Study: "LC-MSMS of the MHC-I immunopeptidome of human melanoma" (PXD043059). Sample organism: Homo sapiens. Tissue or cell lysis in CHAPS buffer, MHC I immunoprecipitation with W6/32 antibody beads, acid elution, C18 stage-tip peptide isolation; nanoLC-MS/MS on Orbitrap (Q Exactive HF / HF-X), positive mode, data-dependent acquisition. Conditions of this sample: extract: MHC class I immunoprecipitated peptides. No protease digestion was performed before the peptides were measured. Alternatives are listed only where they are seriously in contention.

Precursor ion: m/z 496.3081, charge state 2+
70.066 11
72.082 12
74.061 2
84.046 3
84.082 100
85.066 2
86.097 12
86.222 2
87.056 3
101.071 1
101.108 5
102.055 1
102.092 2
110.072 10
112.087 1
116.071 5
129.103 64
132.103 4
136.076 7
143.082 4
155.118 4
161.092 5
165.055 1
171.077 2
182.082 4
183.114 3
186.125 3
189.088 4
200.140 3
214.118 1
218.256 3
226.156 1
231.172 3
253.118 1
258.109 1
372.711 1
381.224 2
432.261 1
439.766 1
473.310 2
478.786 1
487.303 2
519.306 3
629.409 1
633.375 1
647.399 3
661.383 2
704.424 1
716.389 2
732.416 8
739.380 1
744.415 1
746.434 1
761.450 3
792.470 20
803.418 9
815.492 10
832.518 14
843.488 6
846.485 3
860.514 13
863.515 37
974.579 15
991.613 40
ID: KAYRKNVL [0.99]
Modified residues: none
Monoisotopic mass: 990.5974 Da
Precursor mass error: +4.2 ppm
Source protein: Translation factor GUF1, mitochondrial (GUF1, Q8N442)
Protein positions: 614-621
Precursor neutral mass: 990.602 Da
Order taken from the database: none
Peak labels:
70.066 11 ?
72.082 12 immonium V
74.061 2 ?
84.046 3 ?
84.082 100 immonium K-NH3
85.066 2 ?
86.097 12 immonium L/I
86.222 2 ?
87.056 3 immonium N
101.071 1 ?
101.108 5 a1
102.055 1 ?
102.092 2 ?
110.072 10 ?
112.087 1 immonium R-NH3
116.071 5 ?
129.103 64 ?
132.103 4 y1
136.076 7 immonium Y
143.082 4 ?
155.118 4 ?
161.092 5 ?
165.055 1 ?
171.077 2 ?
182.082 4 ?
183.114 3 b2-NH3
186.125 3 ?
189.088 4 ?
200.140 3 b2
214.118 1 ?
218.256 3 ?
226.156 1 ?
231.172 3 y2
253.118 1 ?
258.109 1 ?
372.711 1 b6-NH3(2+)
381.224 2 b6(2+)
432.261 1 y7(2+)
439.766 1 ?
473.310 2 y4
478.786 1 ?
487.303 2 p-H2O(2+)
519.306 3 b4
629.409 1 y5
633.375 1 ?
647.399 3 b5
661.383 2 ?
704.424 1 ?
716.389 2 ?
732.416 8 ?
739.380 1 ?
744.415 1 b6-NH3
746.434 1 ?
761.450 3 b6
792.470 20 y6
803.418 9 ?
815.492 10 ?
832.518 14 a7
843.488 6 b7-NH3
846.485 3 y7-NH3
860.514 13 b7
863.515 37 y7
974.579 15 ?
991.613 40 p